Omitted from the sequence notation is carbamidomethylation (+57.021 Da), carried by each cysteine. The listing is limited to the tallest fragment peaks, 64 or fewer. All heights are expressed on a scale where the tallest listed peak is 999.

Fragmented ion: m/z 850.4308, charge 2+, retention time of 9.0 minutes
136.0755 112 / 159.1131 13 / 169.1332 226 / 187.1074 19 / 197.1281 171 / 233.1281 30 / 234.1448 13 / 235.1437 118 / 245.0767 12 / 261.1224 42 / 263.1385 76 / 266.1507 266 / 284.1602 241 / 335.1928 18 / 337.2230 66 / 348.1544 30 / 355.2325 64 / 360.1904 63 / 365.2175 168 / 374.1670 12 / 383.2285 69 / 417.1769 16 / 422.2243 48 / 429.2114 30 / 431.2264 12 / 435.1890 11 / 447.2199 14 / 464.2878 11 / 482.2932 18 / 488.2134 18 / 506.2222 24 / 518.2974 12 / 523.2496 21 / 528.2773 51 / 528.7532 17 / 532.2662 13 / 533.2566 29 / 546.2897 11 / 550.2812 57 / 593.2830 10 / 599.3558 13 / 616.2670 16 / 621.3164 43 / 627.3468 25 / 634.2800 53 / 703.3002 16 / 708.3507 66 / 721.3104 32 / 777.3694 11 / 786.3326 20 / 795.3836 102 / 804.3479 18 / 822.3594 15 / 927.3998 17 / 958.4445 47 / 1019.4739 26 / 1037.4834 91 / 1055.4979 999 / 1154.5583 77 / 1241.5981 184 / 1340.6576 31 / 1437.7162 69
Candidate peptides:
1. VYPVSVPYSSAQSTSK [99%]
Modifications: none
Elemental formula: C76H118N18O26
Theoretical neutral mass: 1698.8465 Da
Share of listed intensity explained: 85%
Residues the ladder does not order: V1-Y2, S15-K16
Fragment annotation: 136.0755: immonium Y | 159.1131: VS-CO internal | 169.1332: PV-CO internal | 187.1074: VS internal | 197.1281: PV internal | 233.1281: YP-CO internal | 234.1448: y2 | 235.1437: a2 | 261.1224: YP internal | 263.1385: b2 | 266.1507: PVS-H2O internal | 284.1602: PVS internal | 335.1928: y3 | 348.1544: PYS internal | 360.1904: b3 | 374.1670: SSAQ internal | 383.2285: PVSV internal | 422.2243: y4 | 435.1890: PYSS internal | 447.2199: YPVS internal | 506.2222: PYSSA internal | 518.2974: a5 | 528.2773: b5-H2O | 532.2662: y5-H2O | 533.2566: y5-NH3 | 546.2897: b5 | 550.2812: y5 | 621.3164: y6 | 627.3468: b6-H2O | 634.2800: PYSSAQ internal | 708.3507: y7 | 777.3694: y8-H2O | 795.3836: y8 | 958.4445: y9 | 1037.4834: y10-H2O | 1055.4979: y10 | 1154.5583: y11 | 1241.5981: y12 | 1340.6576: y13 | 1437.7162: y14

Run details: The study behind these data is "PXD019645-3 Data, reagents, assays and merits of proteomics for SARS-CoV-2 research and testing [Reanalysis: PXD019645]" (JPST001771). Recorded for this sample: material: cells. Digestion of the proteins employed trypsin. Measured on Orbitrap Fusion Lumos.